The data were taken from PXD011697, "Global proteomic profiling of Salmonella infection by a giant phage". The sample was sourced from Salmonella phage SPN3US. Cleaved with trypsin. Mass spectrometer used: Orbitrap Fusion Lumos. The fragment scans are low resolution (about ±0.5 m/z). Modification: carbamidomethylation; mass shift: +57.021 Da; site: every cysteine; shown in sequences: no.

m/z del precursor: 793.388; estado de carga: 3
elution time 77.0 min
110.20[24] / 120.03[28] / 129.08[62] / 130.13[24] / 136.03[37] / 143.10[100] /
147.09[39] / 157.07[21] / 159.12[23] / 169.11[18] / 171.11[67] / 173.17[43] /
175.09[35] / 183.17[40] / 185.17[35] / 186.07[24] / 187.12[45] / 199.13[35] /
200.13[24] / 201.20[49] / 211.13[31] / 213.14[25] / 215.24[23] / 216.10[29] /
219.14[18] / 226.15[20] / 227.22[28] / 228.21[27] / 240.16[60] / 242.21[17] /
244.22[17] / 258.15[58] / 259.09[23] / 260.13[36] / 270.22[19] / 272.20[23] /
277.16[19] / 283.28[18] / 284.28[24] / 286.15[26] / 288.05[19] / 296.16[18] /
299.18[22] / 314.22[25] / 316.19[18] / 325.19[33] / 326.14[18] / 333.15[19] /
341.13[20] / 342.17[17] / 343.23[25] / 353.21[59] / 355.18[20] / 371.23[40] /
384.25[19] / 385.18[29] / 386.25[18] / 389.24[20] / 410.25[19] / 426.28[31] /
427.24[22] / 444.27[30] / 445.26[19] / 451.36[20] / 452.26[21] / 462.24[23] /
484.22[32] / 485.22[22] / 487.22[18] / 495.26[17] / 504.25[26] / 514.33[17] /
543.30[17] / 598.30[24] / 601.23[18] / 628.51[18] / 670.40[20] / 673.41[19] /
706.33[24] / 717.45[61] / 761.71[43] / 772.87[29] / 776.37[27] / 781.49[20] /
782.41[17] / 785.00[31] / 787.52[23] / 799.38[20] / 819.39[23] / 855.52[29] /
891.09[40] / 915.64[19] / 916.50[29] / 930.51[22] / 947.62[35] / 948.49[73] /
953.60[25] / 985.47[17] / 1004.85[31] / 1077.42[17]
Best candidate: AVSLINAM[Oxidation]EPEMEKLSDDELK
ID confidence: 95%
Mods: oxidation on M8; Theoretical neutral mass: 2377.1393 Da; Share of listed intensity explained: 36%; Cleavages seen: 14 of 20; Precursor neutral mass: 2377.142 Da
Peak annotations: a2 = 143.10, b2 = 171.11, y1-H2O = 129.08, y12^2+ = 717.45, b3-H2O = 240.16, b4-H2O = 353.21, b3 = 258.15, y15^2+ = 891.09, b4 = 371.23, y1 = 147.09, y2 = 260.13, y8 = 947.62, b5 = 484.22, y17^2+ = 1004.85, y14^2+ = 855.52, y4 = 504.25, a4 = 343.23, y6 = 706.33, b6 = 598.30, precursor-H2O^3+ = 787.52, y7 = 819.39, y8-NH3 = 930.51, b8-NH3 = 799.38, y3 = 389.24, y7^2+ = 410.25, y4-NH3 = 487.22, y5-H2O = 601.23, y2-H2O = 242.21